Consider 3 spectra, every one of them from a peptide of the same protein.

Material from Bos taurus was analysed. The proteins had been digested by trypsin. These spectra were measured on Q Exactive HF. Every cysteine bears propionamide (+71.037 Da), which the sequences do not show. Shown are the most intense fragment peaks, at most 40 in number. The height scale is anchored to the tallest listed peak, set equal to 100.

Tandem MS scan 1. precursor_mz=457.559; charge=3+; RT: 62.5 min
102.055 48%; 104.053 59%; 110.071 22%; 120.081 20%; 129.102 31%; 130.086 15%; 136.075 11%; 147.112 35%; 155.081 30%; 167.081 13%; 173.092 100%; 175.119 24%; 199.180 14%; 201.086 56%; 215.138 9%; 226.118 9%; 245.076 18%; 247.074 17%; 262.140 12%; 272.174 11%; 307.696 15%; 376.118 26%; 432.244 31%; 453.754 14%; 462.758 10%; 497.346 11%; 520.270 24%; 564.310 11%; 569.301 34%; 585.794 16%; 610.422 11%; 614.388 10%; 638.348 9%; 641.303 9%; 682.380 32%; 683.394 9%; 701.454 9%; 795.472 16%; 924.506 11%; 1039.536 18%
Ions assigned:
| m/z | ion |
|---|---|
| 147.11 | y1 +K |
| 262.14 | y2 +D |
| 432.24 | y4 +GL |
| 569.30 | y5 +H |
| 682.38 | y6 +L |
| 795.47 | y7 +I |
| 924.51 | y8 +Q[+0.9840] |
| 462.76 | y8^2 |
| 1039.54 | y9 +D |
| 520.27 | y9^2 |
| 585.79 | y10^2 +M |
| 201.09 | b2 +AE |
| 129.10 | y1-H2O |
| 130.09 | y1-NH3 |
| 453.75 | y8-H2O^2 |
| 641.30 | y11-H2O^2 |
| 173.09 | a2 |
| 245.08 | internal-DQ[+0.9840] |
| 247.07 | internal-MD |
| 376.12 | internal-EMD |
| 102.06 | imm(E) |
| 104.05 | imm(M) |
| 110.07 | imm(H) |
What it could be:
- AEMDQ[+0.9840]ILHGLDK (prob. 0.99)

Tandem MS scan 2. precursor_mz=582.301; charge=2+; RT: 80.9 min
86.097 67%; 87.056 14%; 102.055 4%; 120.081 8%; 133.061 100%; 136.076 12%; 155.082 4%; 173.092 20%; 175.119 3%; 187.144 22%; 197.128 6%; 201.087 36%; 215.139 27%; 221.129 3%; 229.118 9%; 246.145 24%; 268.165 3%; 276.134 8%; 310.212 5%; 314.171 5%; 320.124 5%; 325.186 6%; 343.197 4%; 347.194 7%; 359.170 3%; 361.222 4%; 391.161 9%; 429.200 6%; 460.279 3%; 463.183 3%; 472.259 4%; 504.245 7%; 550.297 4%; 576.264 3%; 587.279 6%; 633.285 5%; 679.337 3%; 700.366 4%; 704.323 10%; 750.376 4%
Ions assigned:
| m/z | ion |
|---|---|
| 133.06 | y1 +N |
| 246.15 | y2 +L |
| 347.19 | y3 +T |
| 460.28 | y4 +I |
| 201.09 | b2 +AE |
| 314.17 | b3 +L |
| 429.20 | b4 +D |
| 576.26 | b5 +F |
| 633.29 | b6 +G |
| 704.32 | b7 +A |
| 229.12 | y2-NH3 |
| 173.09 | a2 |
| 187.14 | internal-IT-CO |
| 197.13 | internal-IT-H2O |
| 215.14 | internal-IT |
| 276.13 | internal-FGA |
| 320.12 | internal-DFG |
| 343.20 | internal-GAIT |
| 391.16 | internal-DFGA |
| 86.10 | imm(L/I) |
| 87.06 | imm(N) |
| 102.06 | imm(E) |
| 120.08 | imm(F) |
What it could be:
- AELDFGAITLN (prob. 0.99)

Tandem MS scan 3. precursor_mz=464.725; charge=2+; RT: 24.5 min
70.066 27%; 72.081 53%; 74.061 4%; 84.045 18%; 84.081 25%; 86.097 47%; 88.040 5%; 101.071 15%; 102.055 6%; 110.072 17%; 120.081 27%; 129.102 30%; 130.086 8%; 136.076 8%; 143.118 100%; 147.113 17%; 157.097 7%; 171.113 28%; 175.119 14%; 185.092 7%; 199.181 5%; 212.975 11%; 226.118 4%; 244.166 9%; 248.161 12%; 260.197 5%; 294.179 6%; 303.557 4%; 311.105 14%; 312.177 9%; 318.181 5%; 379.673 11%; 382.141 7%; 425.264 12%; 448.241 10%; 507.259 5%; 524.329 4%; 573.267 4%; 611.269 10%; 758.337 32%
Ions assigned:
| m/z | ion |
|---|---|
| 147.11 | y1 +K |
| 248.16 | y2 +T |
| 448.24 | y4 +AE |
| 611.27 | y5 +M[+31.9898] |
| 758.34 | y6 +F |
| 379.67 | y6^2 |
| 171.11 | b2 +AV |
| 318.18 | b3 +F |
| 129.10 | y1-H2O |
| 130.09 | y1-NH3 |
| 143.12 | a2 |
| 311.11 | internal-FM[+31.9898] |
| 382.14 | internal-FM[+31.9898]A |
| 72.08 | imm(V) |
| 74.06 | imm(T) |
| 84.05 | imm(E-H2O) |
| 84.08 | imm(K-NH3) |
| 102.06 | imm(E) |
| 120.08 | imm(F) |
What it could be:
- AVFM[+31.9898]AETK (prob. 0.90)

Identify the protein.
Argininosuccinate lyase (ASL, Q3SZJ0).

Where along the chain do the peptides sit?
AEMDQILHGLDK (58-69), AELDFGAITLN (218-228), AVFMAETK (394-401).

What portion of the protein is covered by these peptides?
Residues covered: 31; residues in the protein: 473; coverage: 7%.